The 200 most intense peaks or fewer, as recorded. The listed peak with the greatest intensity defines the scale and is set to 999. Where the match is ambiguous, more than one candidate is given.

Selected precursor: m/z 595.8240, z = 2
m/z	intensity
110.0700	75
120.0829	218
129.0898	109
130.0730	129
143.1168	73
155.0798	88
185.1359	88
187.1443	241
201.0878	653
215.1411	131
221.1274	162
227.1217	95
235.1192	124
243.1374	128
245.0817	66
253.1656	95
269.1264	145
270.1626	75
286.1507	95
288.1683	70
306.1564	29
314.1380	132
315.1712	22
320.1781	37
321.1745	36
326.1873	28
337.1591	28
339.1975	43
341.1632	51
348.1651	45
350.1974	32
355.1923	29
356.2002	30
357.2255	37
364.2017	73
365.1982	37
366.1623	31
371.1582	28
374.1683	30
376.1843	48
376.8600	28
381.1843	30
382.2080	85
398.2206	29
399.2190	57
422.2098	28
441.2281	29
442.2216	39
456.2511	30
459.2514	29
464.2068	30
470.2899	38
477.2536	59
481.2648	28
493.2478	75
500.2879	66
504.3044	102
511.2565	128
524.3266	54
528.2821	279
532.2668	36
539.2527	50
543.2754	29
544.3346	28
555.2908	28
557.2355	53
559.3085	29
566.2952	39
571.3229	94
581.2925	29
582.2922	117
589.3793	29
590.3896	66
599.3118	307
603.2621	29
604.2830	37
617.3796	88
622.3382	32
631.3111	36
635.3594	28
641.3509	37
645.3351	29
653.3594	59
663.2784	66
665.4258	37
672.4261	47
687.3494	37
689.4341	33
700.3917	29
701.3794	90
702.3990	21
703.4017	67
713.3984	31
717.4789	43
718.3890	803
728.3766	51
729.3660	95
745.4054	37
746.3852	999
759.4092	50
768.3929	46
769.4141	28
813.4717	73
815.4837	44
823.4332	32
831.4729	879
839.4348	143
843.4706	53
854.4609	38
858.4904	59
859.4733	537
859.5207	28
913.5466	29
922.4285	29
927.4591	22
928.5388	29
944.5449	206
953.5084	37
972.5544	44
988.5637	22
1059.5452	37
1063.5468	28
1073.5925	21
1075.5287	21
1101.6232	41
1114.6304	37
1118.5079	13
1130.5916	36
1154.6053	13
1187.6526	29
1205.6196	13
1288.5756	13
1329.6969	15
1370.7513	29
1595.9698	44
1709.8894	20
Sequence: ERLEAFIIEA
Probability: 98%
Calculated monoisotopic mass: 1189.6343 Da | Mass error: -0.7 ppm | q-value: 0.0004 | Source protein: Inositol-3-phosphate synthase (ino-1, Q8NLE6) | Measured neutral mass: 1189.633 Da | Residues whose order the peaks leave open: E1-R2, L3-E4, E9-A10
Annotation:
286.1507: b(2)
528.2821: b(4)
599.3118: b(5)
746.3852: b(6)
859.4733: b(7)
972.5544: b(8)
201.0878: y(2)-H2O
269.1264: b(2)-NH3
382.2080: b(3)-NH3
511.2565: b(4)-NH3
582.2922: b(5)-NH3
728.3766: b(6)-H2O
729.3660: b(6)-NH3
500.2879: a(4)
571.3229: a(5)
718.3890: a(6)
831.4729: a(7)
120.0829: immonium F

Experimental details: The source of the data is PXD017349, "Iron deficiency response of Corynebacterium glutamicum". Taxon: Corynebacterium glutamicum ATCC 13032. Sample details: strain: ATCC 13032; genotype: wild type; material: cells; medium: glucose minimal medium; time: late exponential phase; treatment: regular iron; dose: 36 µM iron. Digestion: trypsin. Mass spectrometer: TripleTOF 6600.